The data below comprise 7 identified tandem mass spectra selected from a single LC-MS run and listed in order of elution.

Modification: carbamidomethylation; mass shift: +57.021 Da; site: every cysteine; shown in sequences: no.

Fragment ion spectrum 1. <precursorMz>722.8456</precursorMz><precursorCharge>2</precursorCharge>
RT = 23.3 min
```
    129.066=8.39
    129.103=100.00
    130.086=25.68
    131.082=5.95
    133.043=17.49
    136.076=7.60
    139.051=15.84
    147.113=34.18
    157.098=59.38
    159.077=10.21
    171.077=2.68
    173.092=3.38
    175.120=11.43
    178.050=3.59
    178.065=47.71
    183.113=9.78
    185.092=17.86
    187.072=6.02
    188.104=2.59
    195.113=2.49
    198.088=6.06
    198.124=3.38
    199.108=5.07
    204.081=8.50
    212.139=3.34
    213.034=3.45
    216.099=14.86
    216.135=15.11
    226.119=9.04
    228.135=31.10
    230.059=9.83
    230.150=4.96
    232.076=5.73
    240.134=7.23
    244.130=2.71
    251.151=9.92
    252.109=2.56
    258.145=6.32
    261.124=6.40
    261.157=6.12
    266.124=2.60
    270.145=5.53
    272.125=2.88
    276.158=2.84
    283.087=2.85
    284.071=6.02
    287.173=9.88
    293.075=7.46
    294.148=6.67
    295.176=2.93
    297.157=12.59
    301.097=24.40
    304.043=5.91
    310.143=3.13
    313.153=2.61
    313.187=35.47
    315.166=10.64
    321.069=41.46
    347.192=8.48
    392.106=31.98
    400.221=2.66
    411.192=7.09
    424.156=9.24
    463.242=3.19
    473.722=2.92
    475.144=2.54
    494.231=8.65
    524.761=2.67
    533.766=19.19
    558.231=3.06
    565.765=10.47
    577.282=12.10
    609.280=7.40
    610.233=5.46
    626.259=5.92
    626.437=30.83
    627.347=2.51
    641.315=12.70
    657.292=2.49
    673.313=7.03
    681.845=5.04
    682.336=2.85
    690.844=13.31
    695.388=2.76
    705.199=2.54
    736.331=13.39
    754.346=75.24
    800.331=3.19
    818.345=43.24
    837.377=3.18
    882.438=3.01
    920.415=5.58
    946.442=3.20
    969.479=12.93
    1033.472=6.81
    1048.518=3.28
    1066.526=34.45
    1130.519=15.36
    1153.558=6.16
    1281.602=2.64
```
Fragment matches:
147.113: y1+ +K
310.143: y2+ +M(diox)
411.192: y3+ +T
558.231: y4+ +M(ox)
818.345: y6+ +PY
946.442: y7+ +K
473.722: y7++
1033.472: y8+ +S
1130.519: y9+ +P
565.765: y9++
609.280: y10++ +S
673.313: y12++ +GA
157.098: b2+ +VG
228.135: b3+ +A
315.166: b4+ +S
627.347: b7+ +PSK
130.086: y1-NH3+
494.231: y4-CH4SO+
657.292: y5-CH4SO+
754.346: y6-CH4SO+
800.331: y6-H2O+
882.438: y7-CH4SO+
969.479: y8-CH4SO+
1066.526: y9-CH4SO+
533.766: y9-CH4SO++
1153.558: y10-CH4SO+
577.282: y10-CH4SO++
641.315: y12-CH4SO++
297.157: b4-H2O+
129.103: a2+
287.173: a4+
690.844: p-CH4SO++
198.088: int(GAS-H2O)
216.099: int(GAS)
272.125: int(SPS)
295.176: int(PSK-H2O)
313.153: int(GASP)
313.187: int(PSK)
400.221: int(SPSK)
136.076: imm(Y)
Peptide call: VGASPSKPYM(ox)TM(diox)K - high
Precursor mass error: +2.0 ppm; Taxon: Treponema denticola; Measured neutral mass: 1443.677 Da

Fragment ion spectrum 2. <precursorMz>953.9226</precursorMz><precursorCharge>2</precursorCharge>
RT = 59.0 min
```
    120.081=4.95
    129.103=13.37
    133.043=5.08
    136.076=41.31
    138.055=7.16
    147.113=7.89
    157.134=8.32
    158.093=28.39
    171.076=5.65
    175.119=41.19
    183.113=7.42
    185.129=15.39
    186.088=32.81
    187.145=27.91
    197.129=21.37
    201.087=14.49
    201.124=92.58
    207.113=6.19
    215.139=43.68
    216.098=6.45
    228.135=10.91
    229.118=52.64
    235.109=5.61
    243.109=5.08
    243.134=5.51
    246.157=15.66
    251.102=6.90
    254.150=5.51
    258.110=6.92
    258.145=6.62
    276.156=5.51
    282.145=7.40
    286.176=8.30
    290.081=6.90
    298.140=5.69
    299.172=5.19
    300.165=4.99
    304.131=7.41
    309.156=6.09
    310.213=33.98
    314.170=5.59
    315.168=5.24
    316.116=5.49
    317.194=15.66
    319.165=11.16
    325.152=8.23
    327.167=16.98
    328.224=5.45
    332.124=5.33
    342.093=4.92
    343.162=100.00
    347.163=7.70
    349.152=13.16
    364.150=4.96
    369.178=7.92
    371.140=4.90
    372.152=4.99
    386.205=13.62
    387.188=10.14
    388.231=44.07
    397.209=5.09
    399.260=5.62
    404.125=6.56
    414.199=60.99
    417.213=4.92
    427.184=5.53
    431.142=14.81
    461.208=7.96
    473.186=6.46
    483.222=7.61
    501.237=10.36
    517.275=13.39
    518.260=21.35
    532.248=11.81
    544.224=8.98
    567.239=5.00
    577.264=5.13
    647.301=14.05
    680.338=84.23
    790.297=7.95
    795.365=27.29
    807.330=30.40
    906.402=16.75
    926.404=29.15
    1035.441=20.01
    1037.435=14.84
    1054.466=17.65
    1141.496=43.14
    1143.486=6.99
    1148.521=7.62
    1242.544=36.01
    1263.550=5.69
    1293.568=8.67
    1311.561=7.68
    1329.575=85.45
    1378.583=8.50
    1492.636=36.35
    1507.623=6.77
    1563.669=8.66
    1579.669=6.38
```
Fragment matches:
175.119: y1+ +R
246.157: y2+ +A
317.194: y3+ +A
388.231: y4+ +A
517.275: y5+ +E
680.338: y6+ +Y
795.365: y7+ +D
926.404: y8+ +M
1054.466: y9+ +Q
1141.496: y10+ +S
1242.544: y11+ +T
1329.575: y12+ +S
1492.636: y13+ +Y
1563.669: y14+ +A
229.118: b2+ +DL
343.162: b3+ +N
414.199: b4+ +A
577.264: b5+ +Y
158.093: y1-NH3+
300.165: y3-NH3+
1037.435: y9-NH3+
1311.561: y12-H2O+
325.152: b3-H2O+
201.124: a2+
315.168: a3+
386.205: a4+
186.088: int(NA)
201.087: int(EA)
207.113: int(AY-CO)
216.098: int(SQ)
228.135: int(LN)
235.109: int(AY)
251.102: int(YS)
299.172: int(LNA)
349.152: int(NAY)
364.150: int(YEA)
136.076: imm(Y)
Peptide call: DLNAYSTSQMDYEAAAR at M+1 - very high
Taxon: Treponema denticola; Measured neutral mass: 1905.831 Da (M+1 peak)

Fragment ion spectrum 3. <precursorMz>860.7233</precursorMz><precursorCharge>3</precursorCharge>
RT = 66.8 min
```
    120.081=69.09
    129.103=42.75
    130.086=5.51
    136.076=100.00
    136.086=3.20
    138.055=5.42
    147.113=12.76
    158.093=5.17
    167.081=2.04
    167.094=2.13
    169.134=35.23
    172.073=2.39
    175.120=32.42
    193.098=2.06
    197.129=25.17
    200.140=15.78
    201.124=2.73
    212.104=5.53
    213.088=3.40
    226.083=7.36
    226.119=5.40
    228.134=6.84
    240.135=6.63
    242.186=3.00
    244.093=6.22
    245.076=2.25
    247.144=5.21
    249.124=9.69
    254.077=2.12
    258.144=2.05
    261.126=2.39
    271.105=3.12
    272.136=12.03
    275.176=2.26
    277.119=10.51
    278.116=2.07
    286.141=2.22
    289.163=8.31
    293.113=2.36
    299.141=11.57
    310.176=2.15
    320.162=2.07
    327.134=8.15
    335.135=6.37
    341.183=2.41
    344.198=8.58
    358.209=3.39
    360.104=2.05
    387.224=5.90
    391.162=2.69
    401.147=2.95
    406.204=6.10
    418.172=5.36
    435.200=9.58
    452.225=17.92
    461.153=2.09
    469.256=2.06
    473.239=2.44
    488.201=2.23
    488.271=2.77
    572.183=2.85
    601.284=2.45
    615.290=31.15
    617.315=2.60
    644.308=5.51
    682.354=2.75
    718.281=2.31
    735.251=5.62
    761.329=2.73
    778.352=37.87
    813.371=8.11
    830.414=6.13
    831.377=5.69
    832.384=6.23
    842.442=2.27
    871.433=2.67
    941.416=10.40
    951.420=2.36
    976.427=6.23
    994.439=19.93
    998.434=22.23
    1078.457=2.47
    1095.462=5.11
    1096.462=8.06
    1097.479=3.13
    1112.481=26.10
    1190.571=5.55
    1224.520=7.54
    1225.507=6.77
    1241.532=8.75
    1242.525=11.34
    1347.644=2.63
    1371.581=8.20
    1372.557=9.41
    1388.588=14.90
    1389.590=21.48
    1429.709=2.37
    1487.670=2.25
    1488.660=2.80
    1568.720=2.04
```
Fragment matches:
175.120: y1+ +R
289.163: y2+ +N
452.225: y3+ +Y
615.290: y4+ +Y
778.352: y5+ +Y
941.416: y6+ +Y
998.434: y7+ +G
1112.481: y8+ +N
1241.532: y9+ +E
1388.588: y10+ +F
1487.670: y11+ +V
242.186: b2+ +IK
601.284: b5+ +EDD
831.377: b7+ +ET
994.439: b8+ +Y
1190.571: b10+ +PV
158.093: y1-NH3+
272.136: y2-NH3+
435.200: y3-NH3+
761.329: y5-NH3+
1095.462: y8-NH3+
813.371: b7-H2O+
976.427: b8-H2O+
169.134: int(PV-CO)
172.073: int(NG)
197.129: int(PV)
226.083: int(EN-H2O)
240.135: int(KE-H2O)
244.093: int(EN)
245.076: int(ED)
247.144: int(VF)
249.124: int(FE-CO)
258.144: int(KE)
261.126: int(YP)
277.119: int(FE)
278.116: int(YN)
299.141: int(YY-CO)
327.134: int(YY)
335.135: int(NGY)
344.198: int(PVF)
360.104: int(EDD)
391.162: int(FEN)
461.153: int(DDET)
473.239: int(PVFE)
488.201: int(KEDD)
644.308: int(PVFENG)
120.081: imm(F)
136.076: imm(Y)
832.384: b7+ isotope
1096.462: y8-NH3+ isotope
1242.525: y9+ isotope
1389.590: y10+ isotope
Peptide call: IKEDDETYPVFENGYYYYNR at M+2 - very high
Taxon: Treponema denticola; Measured neutral mass: 2579.148 Da (M+2 peak)

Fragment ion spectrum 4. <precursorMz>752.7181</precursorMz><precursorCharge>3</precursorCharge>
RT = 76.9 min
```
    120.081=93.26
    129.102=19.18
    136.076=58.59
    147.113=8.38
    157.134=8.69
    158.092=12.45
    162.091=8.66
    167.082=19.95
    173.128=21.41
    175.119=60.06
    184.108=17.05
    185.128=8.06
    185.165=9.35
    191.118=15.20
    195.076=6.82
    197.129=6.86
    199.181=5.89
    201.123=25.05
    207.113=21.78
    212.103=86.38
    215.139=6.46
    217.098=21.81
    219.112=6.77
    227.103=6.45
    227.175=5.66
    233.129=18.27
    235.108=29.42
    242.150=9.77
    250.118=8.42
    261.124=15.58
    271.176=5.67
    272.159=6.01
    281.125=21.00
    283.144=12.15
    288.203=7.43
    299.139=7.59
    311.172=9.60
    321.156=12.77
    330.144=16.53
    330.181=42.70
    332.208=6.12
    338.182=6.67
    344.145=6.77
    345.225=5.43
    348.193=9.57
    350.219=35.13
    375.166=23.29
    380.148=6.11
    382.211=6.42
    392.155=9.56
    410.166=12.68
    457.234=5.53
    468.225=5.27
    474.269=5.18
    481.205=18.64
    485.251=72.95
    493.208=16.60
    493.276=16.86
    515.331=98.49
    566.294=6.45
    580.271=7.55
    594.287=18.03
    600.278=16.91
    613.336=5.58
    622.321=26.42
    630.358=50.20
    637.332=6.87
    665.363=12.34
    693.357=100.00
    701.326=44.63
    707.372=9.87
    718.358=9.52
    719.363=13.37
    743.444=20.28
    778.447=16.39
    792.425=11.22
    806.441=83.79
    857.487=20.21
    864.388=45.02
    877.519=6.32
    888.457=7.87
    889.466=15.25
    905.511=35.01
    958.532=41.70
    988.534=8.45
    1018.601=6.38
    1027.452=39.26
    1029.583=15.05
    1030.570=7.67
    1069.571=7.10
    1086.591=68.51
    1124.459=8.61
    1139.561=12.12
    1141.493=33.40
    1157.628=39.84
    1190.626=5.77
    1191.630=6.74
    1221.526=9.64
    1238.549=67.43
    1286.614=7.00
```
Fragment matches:
175.119: y1+ +R
338.182: y2+ +Y
485.251: y3+ +F
600.278: y4+ +D
701.326: y5+ +T
864.388: y6+ +Y
1027.452: y7+ +Y
1141.493: y8+ +N
1238.549: y9+ +P
350.219: b3+ +LVH
493.276: b4+ +E(me)
622.321: b5+ +E
693.357: b6+ +A
806.441: b7+ +L
905.511: b8+ +V
1018.601: b9+ +I
158.092: y1-NH3+
321.156: y2-NH3+
468.225: y3-NH3+
1221.526: y9-NH3+
332.208: b3-H2O+
185.165: a2+
665.363: a6+
778.447: a7+
877.519: a8+
157.134: int(AL-CO)
184.108: int(PN-CO)
185.128: int(AL)
212.103: int(PN)
281.125: int(HE(me))
344.145: int(E(me)EA)
375.166: int(PNY)
380.148: int(YTD)
392.155: int(HE(me)E-H2O)
410.166: int(HE(me)E)
481.205: int(HE(me)EA)
120.081: imm(F)
136.076: imm(Y)
Peptide call: LVHE(me)EALVIPNYYTDFYR - high
Precursor mass error: +2.7 ppm; Taxon: Treponema denticola; Measured neutral mass: 2255.132 Da

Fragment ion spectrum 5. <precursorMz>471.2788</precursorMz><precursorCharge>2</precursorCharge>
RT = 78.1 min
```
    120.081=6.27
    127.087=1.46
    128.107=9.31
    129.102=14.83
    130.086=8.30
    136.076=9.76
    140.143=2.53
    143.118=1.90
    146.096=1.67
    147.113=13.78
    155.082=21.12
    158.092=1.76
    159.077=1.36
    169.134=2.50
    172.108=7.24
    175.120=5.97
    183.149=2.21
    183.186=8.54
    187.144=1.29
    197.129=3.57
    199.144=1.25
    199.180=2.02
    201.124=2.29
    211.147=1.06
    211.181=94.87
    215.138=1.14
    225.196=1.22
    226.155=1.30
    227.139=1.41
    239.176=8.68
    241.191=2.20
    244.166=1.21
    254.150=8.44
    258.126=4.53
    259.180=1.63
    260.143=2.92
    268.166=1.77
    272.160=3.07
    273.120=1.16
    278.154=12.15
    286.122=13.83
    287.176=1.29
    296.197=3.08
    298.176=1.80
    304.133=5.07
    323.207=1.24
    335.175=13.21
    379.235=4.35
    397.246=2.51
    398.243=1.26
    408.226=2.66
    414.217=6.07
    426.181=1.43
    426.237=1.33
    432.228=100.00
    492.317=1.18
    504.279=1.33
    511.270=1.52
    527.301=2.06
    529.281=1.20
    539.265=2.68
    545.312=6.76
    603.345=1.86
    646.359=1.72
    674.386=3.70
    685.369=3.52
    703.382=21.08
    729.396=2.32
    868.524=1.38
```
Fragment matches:
147.113: y1+ +K
278.154: y2+ +M
335.175: y3+ +G
432.228: y4+ +P
545.312: y5+ +L
646.359: y6+ +T
703.382: y7+ +G
239.176: b2+ +(+26)-VI
296.197: b3+ +G
397.246: b4+ +T
129.102: y1-H2O+
130.086: y1-NH3+
260.143: y2-H2O+
414.217: y4-H2O+
685.369: y7-H2O+
379.235: b4-H2O+
492.317: b5-H2O+
211.181: a2+
127.087: int(PG-CO)
155.082: int(PG)
159.077: int(GT)
187.144: int(TL-CO)
197.129: int(TL-H2O)
215.138: int(TL)
254.150: int(IGT-H2O)
268.166: int(LPG)
272.160: int(IGT)
286.122: int(PGM)
Peptide call: (+26)-VIGTLPGMK - high
Precursor mass error: +1.6 ppm; Taxon: Treponema denticola; Measured neutral mass: 940.543 Da

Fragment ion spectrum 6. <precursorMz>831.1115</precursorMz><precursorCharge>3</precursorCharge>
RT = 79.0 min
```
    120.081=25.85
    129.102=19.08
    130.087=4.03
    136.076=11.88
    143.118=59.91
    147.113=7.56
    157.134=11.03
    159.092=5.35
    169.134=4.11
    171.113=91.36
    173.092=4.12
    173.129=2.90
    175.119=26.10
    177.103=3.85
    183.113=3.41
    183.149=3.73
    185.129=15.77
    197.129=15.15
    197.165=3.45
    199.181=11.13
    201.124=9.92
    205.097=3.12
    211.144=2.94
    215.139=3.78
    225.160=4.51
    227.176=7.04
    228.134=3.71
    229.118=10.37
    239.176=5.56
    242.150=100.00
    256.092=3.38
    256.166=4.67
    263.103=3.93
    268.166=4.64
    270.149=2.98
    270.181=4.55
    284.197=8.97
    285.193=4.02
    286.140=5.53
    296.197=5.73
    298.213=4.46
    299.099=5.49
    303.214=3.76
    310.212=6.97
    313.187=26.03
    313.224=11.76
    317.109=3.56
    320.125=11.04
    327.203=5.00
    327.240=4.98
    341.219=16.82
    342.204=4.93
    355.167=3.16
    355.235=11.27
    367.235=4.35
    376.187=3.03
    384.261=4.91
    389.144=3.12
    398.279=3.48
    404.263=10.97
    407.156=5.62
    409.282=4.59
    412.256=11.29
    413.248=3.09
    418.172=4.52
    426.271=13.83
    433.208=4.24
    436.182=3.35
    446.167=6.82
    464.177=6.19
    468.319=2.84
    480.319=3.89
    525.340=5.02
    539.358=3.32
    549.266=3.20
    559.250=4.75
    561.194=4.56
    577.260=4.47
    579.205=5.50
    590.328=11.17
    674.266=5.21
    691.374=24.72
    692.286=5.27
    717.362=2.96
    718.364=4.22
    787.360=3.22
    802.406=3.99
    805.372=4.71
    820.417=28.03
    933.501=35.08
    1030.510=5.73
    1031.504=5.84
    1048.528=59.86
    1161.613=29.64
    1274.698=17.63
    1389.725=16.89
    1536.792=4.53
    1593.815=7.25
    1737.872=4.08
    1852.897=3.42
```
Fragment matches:
175.119: y1+ +R
303.214: y2+ +K
404.263: y3+ +T
590.328: y5+ +GE
691.374: y6+ +T
820.417: y7+ +E
933.501: y8+ +I
1048.528: y9+ +D
1161.613: y10+ +I
1274.698: y11+ +L
1389.725: y12+ +D
1536.792: y13+ +F
1593.815: y14+ +G
1737.872: y16+ +GS
1852.897: y17+ +D
171.113: b2+ +AV
242.150: b3+ +A
341.219: b4+ +V
412.256: b5+ +A
525.340: b6+ +L
802.406: y7-H2O+
1030.510: y9-H2O+
1031.504: y9-NH3+
143.118: a2+
313.224: a4+
384.261: a5+
157.134: int(AL-CO)
177.103: int(GF-CO)
185.129: int(AL)
199.181: int(LL-CO)
201.124: int(LD-CO)
205.097: int(GF)
227.176: int(LL)
229.118: int(LD)
263.103: int(FD)
270.181: int(VAV)
284.197: int(VAL)
286.140: int(LDG)
298.213: int(ALL)
317.109: int(DGSG)
320.125: int(GFD)
342.204: int(LLD)
355.235: int(AVAL)
376.187: int(FDL)
407.156: int(SGFD)
433.208: int(GFDL)
120.081: imm(F)
Peptide call: AVAVALLDGSGFDLIDIETGETKR at M+1 - very high
Taxon: Treponema denticola; Measured neutral mass: 2490.313 Da (M+1 peak)

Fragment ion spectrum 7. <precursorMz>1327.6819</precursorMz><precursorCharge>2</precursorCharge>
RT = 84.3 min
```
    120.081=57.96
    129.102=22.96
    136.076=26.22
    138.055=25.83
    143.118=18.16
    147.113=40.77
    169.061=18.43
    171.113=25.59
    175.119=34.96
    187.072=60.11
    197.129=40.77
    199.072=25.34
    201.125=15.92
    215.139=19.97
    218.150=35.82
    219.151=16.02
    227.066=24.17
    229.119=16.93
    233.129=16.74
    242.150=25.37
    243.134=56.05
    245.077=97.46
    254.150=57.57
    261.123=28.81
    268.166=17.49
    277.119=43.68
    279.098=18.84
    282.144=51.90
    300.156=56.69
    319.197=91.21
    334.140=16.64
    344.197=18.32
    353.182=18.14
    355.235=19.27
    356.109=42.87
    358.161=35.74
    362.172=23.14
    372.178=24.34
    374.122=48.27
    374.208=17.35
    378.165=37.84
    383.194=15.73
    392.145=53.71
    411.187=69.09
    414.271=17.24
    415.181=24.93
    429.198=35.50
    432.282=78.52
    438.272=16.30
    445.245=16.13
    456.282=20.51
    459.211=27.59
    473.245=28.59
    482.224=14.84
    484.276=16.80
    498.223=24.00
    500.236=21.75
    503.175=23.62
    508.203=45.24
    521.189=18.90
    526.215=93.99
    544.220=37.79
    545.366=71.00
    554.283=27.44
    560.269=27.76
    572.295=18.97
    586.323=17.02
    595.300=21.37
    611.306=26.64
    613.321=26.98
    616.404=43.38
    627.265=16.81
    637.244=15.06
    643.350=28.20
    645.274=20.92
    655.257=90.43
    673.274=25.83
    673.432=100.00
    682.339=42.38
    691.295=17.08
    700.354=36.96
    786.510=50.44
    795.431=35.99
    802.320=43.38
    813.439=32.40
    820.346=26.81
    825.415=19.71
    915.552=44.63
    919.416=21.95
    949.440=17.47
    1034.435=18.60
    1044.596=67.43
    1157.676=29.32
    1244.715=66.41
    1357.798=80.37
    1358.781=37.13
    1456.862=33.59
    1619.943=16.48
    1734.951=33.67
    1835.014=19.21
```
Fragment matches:
147.113: y1+ +K
218.150: y2+ +A
319.197: y3+ +T
432.282: y4+ +L
545.366: y5+ +L
616.404: y6+ +A
673.432: y7+ +G
786.510: y8+ +L
915.552: y9+ +E
1044.596: y10+ +E
1157.676: y11+ +I
1244.715: y12+ +S
1357.798: y13+ +L
1456.862: y14+ +V
1619.943: y15+ +Y
1734.951: y16+ +D
187.072: b2+ +EG
300.156: b3+ +L
429.198: b4+ +E
544.220: b5+ +D
673.274: b6+ +E
820.346: b7+ +F
919.416: b8+ +V
1034.435: b9+ +D
129.102: y1-H2O+
201.125: y2-NH3+
414.271: y4-H2O+
169.061: b2-H2O+
282.144: b3-H2O+
411.187: b4-H2O+
526.215: b5-H2O+
655.257: b6-H2O+
802.320: b7-H2O+
645.274: a6+
143.118: int(GL-CO)
171.113: int(GL)
197.129: int(LT-H2O)
215.139: int(LT)
227.066: int(ED-H2O)
242.150: int(LGA)
243.134: int(LE)
245.077: int(ED)
277.119: int(EF)
279.098: int(DY)
355.235: int(LGAL)
356.109: int(EDE-H2O)
358.161: int(LED)
362.172: int(FVD)
372.178: int(IEE)
374.122: int(EDE)
378.165: int(VDY)
392.145: int(DEF)
415.181: int(GLED)
459.211: int(SIEE)
521.189: int(EDEF)
120.081: imm(F)
136.076: imm(Y)
Peptide call: EGLEDEFVDYVLSIEELGALLTAK at M+1 - very high
Taxon: Treponema denticola; Measured neutral mass: 2653.349 Da (M+1 peak)

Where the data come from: Material from Treponema denticola ATCC 35405 was analysed. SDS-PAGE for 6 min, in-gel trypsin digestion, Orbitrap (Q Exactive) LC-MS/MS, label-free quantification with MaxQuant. Enzyme used for proteolysis: trypsin. The mass spectrometer used was Q Exactive, with HCD as the fragmentation method.